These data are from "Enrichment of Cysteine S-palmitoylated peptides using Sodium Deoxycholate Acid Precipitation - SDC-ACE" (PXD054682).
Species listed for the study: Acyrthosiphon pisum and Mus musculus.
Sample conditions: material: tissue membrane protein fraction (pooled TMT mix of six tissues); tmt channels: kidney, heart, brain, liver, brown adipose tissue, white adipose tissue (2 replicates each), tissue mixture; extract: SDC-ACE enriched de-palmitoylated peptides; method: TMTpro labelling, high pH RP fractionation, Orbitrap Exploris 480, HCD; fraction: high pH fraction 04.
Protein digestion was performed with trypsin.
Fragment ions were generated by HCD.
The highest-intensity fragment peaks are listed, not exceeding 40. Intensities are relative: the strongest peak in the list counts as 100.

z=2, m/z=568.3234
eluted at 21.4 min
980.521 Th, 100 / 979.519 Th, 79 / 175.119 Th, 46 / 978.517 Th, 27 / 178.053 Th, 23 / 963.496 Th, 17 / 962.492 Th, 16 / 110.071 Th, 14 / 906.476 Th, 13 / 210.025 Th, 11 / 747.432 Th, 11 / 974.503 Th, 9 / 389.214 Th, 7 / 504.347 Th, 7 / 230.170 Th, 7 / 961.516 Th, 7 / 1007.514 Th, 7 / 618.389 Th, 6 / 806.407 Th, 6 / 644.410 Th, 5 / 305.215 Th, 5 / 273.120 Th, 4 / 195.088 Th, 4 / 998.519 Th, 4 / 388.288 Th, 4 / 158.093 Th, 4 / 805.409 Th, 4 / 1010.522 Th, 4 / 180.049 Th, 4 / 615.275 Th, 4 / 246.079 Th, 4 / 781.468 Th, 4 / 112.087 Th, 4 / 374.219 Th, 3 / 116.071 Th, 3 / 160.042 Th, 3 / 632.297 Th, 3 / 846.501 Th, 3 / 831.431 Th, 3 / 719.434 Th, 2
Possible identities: {"K(tmtpro)ANEVDR": "low", "(tmtpro)-KANEVDR": "very low"}
Too few site-determining ions to place the modification firmly.
What each peak is, assuming the first:
mz,ion
112.087,R-NH3 immonium
158.093,y1-NH3
175.119,y1
273.120,y2-NH3
305.215,cleaved tag
374.219,b4^2+
389.214,y3
504.347,b2
615.275,y5-NH3
618.389,b3
632.297,y5
719.434,a4
747.432,b4
846.501,b5